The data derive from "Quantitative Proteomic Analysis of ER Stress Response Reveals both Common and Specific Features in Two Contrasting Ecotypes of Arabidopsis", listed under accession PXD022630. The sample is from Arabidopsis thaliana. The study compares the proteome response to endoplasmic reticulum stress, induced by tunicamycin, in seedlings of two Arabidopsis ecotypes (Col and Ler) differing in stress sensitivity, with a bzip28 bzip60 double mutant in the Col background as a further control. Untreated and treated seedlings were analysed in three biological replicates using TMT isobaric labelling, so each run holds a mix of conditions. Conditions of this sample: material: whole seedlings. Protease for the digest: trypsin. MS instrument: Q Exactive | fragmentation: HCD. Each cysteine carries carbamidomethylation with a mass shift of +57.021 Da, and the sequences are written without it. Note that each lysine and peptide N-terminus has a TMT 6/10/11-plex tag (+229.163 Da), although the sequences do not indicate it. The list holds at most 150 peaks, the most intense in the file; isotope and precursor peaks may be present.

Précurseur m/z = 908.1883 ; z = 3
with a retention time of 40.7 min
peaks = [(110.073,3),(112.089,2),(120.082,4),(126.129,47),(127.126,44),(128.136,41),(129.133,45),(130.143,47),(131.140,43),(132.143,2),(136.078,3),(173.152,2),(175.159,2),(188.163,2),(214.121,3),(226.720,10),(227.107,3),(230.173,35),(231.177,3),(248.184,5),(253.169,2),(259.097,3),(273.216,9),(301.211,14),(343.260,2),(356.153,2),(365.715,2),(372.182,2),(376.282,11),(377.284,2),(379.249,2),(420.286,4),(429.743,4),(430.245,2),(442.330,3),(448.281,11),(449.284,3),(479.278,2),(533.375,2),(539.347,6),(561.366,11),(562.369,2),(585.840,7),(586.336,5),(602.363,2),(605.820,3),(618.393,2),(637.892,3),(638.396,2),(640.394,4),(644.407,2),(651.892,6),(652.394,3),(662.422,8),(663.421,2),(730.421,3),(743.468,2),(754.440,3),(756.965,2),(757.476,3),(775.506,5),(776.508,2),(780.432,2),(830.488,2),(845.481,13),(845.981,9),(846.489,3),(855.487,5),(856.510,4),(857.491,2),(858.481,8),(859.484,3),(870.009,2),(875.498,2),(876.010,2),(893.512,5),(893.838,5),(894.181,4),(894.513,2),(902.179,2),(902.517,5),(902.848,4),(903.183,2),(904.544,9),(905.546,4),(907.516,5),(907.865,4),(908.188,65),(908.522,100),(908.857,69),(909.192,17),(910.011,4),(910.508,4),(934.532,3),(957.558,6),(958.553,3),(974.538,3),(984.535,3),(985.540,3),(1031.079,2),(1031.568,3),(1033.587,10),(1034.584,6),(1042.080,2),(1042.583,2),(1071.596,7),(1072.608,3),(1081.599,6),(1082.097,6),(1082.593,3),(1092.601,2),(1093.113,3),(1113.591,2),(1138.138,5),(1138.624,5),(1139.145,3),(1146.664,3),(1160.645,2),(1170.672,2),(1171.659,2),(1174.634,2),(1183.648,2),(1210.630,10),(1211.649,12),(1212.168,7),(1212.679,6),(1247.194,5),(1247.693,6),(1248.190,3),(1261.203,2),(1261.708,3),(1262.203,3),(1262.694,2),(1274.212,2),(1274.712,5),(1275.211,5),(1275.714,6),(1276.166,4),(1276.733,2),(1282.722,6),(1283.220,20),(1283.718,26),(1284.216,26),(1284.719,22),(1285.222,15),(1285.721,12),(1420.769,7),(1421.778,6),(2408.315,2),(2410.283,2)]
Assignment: AFLTLEELRPLPEETNTYK 0.99
Modified residues: only the fixed ones
Elemental formula: C119[13C]8H202N26[15N]2O37
Mass error: +16.0 ppm
Order not shown by the fragments: P10-L11
Peak identities: 112.089 -> R-NH3 immonium, 120.082 -> F immonium, 126.129 -> tag reporter, 127.126 -> tag reporter, 128.136 -> tag reporter, 129.133 -> tag reporter, 130.143 -> tag reporter, 131.140 -> tag reporter, 132.143 -> tag reporter iso1, 136.078 -> Y immonium, 227.107 -> internal-PE, 230.173 -> tag ion, 231.177 -> tag ion iso1, 259.097 -> internal-EE, 273.216 -> a1+, 301.211 -> b1+, 356.153 -> internal-PEE, 372.182 -> internal-LEE, 376.282 -> y1+, 377.284 -> y1+ iso1, 420.286 -> a2+, 448.281 -> b2+, 449.284 -> b2+ iso1, 533.375 -> a3+, 539.347 -> y2+, 561.366 -> b3+, 562.369 -> b3+ iso1, 605.820 -> y8++, 640.394 -> y3+, 644.407 -> b4-H2O+, 651.892 -> b9++, 652.394 -> b9++ iso1, 662.422 -> b4+, 663.421 -> b4+ iso1, 754.440 -> y4+, 756.965 -> b11++, 757.476 -> b11++ iso1, 775.506 -> b5+, 776.508 -> b5+ iso1, 780.432 -> y11-NH3++, 845.481 -> y12++, 845.981 -> y12++ iso1, 846.489 -> y12++ iso2, 855.487 -> y5+, 870.009 -> b13++, 902.179 -> parent-H2O+++, 902.517 -> parent-NH3+++, 902.848 -> parent-NH3+++ iso1, 903.183 -> parent-NH3+++ iso2, 904.544 -> b6+, 905.546 -> b6+ iso1, 908.188 -> parent+++, 908.522 -> parent+++ iso1, 908.857 -> parent+++ iso2, 909.192 -> parent+++ iso3, 910.011 -> y13++, 910.508 -> y13++ iso1, 934.532 -> b14++, 974.538 -> y14++, 984.535 -> y6+, 985.540 -> y6+ iso1, 1031.079 -> y15++, 1031.568 -> y15++ iso1, 1033.587 -> b7+, 1034.584 -> b7+ iso1, 1042.080 -> b16++, 1042.583 -> b16++ iso1, 1081.599 -> y16++, 1082.097 -> y16++ iso1, 1082.593 -> y16++ iso2, 1092.601 -> b17++, 1093.113 -> b17++ iso1, 1113.591 -> y7+, 1138.138 -> y17++, 1138.624 -> y17++ iso1, 1146.664 -> b8+, 1210.630 -> y8+, 1211.649 -> y8+ iso1, 1420.769 -> y10+, 1421.778 -> y10+ iso1